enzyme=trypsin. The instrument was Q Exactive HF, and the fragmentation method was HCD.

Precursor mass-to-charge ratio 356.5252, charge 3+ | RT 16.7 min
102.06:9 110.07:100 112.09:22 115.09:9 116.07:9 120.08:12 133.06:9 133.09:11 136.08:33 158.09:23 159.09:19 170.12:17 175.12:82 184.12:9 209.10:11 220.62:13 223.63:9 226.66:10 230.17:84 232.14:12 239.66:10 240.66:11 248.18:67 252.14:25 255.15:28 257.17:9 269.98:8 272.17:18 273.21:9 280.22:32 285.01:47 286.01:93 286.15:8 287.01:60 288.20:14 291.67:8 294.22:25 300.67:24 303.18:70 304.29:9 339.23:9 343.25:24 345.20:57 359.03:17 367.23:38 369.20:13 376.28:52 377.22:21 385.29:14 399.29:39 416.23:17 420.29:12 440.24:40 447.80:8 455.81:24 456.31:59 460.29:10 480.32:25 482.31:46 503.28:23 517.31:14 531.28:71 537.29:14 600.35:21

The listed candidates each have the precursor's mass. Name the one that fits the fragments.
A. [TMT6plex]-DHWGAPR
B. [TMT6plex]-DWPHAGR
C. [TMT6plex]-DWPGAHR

B ([TMT6plex]-DWPHAGR). b and y ions matched to peaks: 3 for A, 8 for B and 6 for C.

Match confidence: high, 99%
Ions assigned:
110.07,H immonium
112.09,R-NH3 immonium
158.09,y1-NH3
159.09,W immonium
175.12,y1
220.62,y4^2
230.17,intact tag
232.14,y2
286.15,y3-NH3
303.18,y3
345.20,b1
440.24,y4
503.28,a2
531.28,b2
537.29,y5